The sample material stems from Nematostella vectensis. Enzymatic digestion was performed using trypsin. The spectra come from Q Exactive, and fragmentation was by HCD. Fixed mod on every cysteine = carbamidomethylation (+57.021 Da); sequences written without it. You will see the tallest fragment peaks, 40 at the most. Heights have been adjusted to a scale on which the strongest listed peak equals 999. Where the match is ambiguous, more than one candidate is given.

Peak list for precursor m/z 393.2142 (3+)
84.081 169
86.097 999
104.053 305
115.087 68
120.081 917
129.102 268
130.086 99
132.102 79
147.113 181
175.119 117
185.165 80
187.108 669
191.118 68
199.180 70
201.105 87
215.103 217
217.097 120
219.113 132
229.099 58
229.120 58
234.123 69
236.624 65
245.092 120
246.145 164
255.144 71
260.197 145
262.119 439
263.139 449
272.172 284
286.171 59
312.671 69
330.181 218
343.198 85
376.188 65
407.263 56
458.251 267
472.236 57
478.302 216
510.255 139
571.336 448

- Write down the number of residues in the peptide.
  It contains 10 residues.

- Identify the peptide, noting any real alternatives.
  IKDDPMAFIK
Probability correct: 0.99
Other possibilities: none in contention

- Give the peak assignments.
  147.113 -> y1 | 260.197 -> y2 | 407.263 -> y3 | 478.302 -> y4 | 472.236 -> b4 | 236.624 -> b4²⁺ | 129.102 -> y1-H2O | 130.086 -> y1-NH3 | 84.081 -> immonium K-NH3 | 86.097 -> immonium L/I | 104.053 -> immonium M | 120.081 -> immonium F